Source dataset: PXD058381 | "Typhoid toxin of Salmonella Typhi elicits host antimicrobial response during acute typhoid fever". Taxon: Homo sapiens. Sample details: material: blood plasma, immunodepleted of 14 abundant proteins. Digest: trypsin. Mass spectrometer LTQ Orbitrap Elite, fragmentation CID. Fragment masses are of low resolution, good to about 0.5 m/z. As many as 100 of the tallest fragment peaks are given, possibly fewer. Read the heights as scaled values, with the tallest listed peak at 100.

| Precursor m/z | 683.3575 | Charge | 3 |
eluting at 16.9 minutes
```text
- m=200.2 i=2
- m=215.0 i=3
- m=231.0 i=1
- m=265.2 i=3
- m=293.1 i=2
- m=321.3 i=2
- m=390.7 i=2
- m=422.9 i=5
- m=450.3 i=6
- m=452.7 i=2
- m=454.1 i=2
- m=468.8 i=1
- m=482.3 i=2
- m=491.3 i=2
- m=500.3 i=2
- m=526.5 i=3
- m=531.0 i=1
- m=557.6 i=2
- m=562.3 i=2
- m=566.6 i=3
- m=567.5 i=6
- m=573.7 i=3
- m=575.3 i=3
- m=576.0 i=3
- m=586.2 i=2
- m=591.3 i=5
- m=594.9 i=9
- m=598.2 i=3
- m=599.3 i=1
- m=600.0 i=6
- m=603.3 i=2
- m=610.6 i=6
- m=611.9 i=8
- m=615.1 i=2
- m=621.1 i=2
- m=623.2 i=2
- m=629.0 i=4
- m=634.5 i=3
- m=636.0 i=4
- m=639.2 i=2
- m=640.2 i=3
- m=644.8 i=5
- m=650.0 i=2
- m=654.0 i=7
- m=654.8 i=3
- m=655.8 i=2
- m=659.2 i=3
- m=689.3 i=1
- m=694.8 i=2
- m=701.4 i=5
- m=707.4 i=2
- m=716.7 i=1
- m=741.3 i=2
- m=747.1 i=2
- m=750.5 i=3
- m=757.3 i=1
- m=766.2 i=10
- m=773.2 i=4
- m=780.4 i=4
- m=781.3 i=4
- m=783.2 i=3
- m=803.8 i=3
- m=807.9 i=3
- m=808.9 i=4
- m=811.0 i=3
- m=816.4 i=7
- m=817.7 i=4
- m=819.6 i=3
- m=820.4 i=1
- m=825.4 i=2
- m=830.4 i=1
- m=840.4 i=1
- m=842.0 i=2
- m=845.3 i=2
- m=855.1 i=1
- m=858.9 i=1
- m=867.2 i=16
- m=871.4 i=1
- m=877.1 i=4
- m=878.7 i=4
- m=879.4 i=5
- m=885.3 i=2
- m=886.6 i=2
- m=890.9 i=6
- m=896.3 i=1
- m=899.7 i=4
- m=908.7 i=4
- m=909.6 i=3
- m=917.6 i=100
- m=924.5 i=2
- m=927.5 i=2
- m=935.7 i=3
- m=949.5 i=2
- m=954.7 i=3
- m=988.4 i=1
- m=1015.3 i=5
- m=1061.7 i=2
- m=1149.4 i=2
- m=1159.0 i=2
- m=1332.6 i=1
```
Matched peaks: y11++ 644.8, y12++ 701.4, y13++ 766.2, y14++ 816.4, y15++ 867.2, y16++ 917.6, b2 215.0, b10++ 575.3, b5-H2O 500.3
Top hit: TITTTEIM[+15.9949]NKPEETAKPK
Chance of being right: 90%
Close rivals: n/a
Mods: oxidation on M8 | Molecular formula: C87H150N22O32S | Error: -0.0 ppm | Explained intensity: 37% | Bonds covered: 7 of 17 | Protein: Proteoglycan 4 (PRG4, Q92954)